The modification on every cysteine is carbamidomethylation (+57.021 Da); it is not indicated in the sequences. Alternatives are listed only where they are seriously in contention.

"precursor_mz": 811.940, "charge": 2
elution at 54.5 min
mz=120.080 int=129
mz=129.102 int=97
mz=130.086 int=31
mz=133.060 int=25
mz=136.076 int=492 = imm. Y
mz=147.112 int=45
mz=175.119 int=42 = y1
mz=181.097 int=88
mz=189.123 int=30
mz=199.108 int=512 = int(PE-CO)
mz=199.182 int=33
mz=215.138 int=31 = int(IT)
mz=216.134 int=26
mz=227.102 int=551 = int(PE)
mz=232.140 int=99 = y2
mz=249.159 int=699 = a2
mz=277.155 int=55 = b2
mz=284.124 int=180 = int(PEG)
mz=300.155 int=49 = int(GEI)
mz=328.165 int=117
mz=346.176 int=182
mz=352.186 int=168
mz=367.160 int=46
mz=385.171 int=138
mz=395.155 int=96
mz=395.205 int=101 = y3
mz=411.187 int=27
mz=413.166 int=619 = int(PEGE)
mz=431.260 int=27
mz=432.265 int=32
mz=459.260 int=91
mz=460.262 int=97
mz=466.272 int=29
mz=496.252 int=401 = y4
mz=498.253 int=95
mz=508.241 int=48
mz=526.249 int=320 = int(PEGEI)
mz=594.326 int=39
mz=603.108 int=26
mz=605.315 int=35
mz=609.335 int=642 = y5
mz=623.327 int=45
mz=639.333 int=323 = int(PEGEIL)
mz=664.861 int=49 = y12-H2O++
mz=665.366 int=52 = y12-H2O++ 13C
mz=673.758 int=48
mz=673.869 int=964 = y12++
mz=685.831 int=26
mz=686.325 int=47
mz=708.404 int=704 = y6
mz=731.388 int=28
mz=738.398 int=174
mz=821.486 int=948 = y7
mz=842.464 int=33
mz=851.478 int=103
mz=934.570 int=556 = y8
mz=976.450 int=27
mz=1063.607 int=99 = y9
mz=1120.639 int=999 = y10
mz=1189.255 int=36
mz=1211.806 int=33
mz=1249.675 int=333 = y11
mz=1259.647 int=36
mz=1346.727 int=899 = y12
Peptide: YIPEGEILVITYGR, very high, 99%
Modifications: none
Cleavages seen: 12 of 13
Observed mass: 1621.865 Da

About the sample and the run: The biological source of the sample is Homo sapiens. Precursor fragmentation: HCD.